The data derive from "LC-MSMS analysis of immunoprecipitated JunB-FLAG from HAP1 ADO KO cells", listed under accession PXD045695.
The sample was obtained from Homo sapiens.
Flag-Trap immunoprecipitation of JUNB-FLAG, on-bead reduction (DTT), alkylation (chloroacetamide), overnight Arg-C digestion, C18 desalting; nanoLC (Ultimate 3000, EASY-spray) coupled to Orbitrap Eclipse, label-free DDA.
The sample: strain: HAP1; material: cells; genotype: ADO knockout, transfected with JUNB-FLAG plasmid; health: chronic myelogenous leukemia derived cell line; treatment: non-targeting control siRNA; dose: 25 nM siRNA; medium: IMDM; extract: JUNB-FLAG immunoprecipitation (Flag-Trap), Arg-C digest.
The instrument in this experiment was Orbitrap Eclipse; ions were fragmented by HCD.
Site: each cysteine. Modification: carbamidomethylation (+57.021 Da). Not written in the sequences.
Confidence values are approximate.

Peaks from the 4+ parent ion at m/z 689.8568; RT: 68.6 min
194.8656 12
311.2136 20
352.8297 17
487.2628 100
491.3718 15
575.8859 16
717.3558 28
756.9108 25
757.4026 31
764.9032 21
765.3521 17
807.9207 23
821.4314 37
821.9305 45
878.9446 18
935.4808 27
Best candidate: LPELFETGRQLLDEVEVATEPAGSR, low
Precursor neutral mass: 2755.398 Da
Fragment ions: y5 487.2628 | y7 717.3558 | b13++ 756.9108 | b14++ 821.4314 | b14++ M+1 821.9305 | b16++ 935.4808